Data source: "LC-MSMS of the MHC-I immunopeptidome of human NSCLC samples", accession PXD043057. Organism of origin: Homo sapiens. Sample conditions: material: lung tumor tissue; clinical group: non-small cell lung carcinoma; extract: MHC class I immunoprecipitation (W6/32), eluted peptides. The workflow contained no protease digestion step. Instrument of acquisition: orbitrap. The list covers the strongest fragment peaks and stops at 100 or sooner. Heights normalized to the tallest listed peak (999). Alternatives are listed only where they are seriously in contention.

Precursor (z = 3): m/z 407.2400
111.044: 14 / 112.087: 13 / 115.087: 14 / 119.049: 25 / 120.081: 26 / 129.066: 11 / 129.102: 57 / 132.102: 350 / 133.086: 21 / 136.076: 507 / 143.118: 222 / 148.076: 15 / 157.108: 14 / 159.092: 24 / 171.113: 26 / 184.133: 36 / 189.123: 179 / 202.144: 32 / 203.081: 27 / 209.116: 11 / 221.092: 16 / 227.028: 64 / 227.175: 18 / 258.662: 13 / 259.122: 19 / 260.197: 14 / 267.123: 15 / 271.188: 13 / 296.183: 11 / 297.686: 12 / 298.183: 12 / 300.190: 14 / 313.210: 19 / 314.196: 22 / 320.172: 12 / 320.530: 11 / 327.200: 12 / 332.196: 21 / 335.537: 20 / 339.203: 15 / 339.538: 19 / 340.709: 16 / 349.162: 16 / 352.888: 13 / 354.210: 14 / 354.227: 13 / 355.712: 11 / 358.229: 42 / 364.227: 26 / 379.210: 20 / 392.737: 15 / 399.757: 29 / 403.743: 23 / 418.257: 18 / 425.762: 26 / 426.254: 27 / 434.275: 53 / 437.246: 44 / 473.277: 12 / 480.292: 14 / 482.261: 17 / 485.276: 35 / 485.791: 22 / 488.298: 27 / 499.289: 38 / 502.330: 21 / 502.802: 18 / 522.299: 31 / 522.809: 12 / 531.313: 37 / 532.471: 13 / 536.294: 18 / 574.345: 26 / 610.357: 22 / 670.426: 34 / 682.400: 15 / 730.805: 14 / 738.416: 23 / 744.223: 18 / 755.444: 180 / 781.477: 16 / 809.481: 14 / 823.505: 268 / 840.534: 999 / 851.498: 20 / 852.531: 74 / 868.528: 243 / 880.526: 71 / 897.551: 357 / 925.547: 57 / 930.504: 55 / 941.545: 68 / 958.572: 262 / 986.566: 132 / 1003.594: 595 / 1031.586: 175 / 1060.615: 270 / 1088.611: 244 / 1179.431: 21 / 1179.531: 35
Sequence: RRWKAGLYGL (99%)
Modifications: none | Formula: C57H90N18O12 | Monoisotopic mass: 1218.6986 Da | Mass error: -0.3 ppm | Intensity explained: 58% | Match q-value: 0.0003 | Organism: Homo sapiens | Observed mass: 1218.698 Da | Residues the ladder does not order: A5-G6
Peak labels: 112.087: R-NH3 immonium, 132.102: y1, 136.076: Y immonium, 157.108: b2 2+, 159.092: W immonium, 171.113: y2-H2O, 189.123: y2, 296.183: b2-NH3, 313.210: b2, 314.196: b4 2+, 340.709: b5-H2O 2+, 425.762: b7-H2O 2+, 426.254: b7-NH3 2+, 482.261: b3-NH3, 499.289: b3, 536.294: b9-NH3 2+, 610.357: b4-NH3, 738.416: b6-NH3, 755.444: b6, 840.534: a7, 851.498: b7-NH3, 868.528: b7, 1003.594: a8, 1031.586: b8, 1060.615: a9, 1088.611: b9